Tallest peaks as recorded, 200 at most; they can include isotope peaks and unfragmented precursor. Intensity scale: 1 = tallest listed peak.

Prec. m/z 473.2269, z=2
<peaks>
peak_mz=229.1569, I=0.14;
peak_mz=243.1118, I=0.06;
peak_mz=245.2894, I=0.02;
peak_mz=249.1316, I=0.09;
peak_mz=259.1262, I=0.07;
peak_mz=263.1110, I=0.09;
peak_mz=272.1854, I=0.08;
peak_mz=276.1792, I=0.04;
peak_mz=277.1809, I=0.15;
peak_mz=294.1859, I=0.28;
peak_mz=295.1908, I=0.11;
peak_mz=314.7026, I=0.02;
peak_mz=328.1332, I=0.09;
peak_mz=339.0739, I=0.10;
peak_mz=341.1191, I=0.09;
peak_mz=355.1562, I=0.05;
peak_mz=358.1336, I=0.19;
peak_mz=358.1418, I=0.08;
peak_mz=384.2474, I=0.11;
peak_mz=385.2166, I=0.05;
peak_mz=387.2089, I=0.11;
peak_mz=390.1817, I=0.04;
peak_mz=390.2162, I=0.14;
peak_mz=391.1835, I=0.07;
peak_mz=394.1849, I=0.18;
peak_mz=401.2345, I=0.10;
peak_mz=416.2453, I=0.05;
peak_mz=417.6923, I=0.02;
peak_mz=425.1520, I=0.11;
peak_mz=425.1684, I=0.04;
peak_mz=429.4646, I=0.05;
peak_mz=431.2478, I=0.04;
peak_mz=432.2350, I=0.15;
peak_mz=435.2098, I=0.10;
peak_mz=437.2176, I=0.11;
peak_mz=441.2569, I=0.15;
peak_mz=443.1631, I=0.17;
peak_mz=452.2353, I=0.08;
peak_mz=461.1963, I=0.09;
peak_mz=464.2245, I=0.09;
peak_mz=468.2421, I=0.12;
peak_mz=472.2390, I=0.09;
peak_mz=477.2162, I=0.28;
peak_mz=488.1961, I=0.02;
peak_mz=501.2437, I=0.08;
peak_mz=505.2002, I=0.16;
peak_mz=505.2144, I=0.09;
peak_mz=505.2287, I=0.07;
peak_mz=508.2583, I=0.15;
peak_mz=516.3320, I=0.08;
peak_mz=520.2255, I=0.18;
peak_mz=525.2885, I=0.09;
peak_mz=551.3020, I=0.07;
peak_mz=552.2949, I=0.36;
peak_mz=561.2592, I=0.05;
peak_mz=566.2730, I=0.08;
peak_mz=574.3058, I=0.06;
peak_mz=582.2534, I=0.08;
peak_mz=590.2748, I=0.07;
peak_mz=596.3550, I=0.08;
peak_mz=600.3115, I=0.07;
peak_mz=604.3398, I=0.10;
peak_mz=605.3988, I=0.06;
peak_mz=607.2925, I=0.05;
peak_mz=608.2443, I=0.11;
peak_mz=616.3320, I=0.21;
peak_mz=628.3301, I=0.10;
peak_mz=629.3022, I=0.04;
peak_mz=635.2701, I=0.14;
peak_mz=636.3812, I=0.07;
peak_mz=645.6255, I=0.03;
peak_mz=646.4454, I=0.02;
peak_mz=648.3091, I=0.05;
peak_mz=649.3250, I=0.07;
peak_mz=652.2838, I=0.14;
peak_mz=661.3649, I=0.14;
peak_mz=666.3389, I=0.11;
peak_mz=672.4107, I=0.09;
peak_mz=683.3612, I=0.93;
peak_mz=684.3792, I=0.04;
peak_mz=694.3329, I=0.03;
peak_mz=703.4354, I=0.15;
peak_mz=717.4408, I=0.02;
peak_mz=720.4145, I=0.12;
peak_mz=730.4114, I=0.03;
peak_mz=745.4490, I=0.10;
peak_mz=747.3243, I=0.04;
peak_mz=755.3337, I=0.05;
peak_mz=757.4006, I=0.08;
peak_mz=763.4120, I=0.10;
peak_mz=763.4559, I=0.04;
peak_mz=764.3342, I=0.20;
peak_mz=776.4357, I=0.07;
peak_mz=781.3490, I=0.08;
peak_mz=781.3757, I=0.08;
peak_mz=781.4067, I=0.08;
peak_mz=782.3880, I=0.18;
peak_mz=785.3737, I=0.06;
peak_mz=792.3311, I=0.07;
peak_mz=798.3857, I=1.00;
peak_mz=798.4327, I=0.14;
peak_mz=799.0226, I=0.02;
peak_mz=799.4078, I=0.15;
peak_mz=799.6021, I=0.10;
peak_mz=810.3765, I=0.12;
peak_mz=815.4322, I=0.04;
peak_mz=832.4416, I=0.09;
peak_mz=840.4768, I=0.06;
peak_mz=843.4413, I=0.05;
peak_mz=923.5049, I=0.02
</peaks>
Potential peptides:
1) FDNQFFK (fairly confident)
Mods: none; Precursor error: +0.0 ppm; Intensity explained: 32%; Protein match: Peroxidase 57 (PER57, Q43729); Residues the ladder does not order: N3-Q4, F6-K7
Matched peaks:
ion	m/z
y2	294.1859
y3	441.2569
y5	683.3612
y6	798.3857
b4	505.2144
b5	652.2838
y4-H2O	551.3020
y4-NH3	552.2949
y5-NH3	666.3389
y6-NH3 2+	391.1835
b6-H2O	781.3490
a4	477.2162
precursor-H2O 2+	464.2245
DNQ internal	358.1418
NQF internal	390.1817
y2 isotope	295.1908

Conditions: Material from Arabidopsis thaliana was analysed. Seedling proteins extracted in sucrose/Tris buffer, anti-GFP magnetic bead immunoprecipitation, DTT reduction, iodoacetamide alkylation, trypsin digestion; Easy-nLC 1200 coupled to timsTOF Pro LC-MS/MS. Sample conditions: material: seedlings; time: 10 days; extract: anti-GFP immunoprecipitation. enzyme=trypsin. Spectra were acquired by CID fragmentation; the instrument was timsTOF Pro.